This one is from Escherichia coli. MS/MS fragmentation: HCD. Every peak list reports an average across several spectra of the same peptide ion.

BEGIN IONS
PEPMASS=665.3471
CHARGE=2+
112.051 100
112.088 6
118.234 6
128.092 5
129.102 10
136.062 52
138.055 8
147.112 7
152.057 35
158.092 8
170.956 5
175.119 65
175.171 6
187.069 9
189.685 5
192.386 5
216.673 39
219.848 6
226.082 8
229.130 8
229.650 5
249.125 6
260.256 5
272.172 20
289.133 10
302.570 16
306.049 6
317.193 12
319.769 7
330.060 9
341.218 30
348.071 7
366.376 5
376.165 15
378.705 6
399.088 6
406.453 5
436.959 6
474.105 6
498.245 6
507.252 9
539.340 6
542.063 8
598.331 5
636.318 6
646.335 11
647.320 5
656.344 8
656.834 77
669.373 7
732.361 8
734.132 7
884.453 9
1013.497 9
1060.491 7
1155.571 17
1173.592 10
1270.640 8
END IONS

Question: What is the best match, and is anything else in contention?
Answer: RLAQEASQEAAR
Match confidence: near certain, 99%

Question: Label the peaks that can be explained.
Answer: imm R-NH3 112.088, y1-NH3 158.092, y1 175.119, y2-NH3 229.130, y3 317.193, b7(2+) 378.705, b9-H2O(2+) 498.245, b9(2+) 507.252, b5 598.331, prec-H2O(2+) 656.344, prec-NH3(2+) 656.834, b6 669.373, y7 732.361, b8 884.453, b9 1013.497, y10 1060.491, b11 1155.571, y11 1173.592

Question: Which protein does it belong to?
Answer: Energy-dependent translational throttle protein EttA (ettA, P0A9W3), residues 254 to 265.

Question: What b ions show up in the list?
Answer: b5, b6, b7, b8, b9 and b11.

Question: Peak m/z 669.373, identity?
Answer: What appears at m/z 669.373 is b6, namely the first 6 residues (RLAQEA), charge 1+.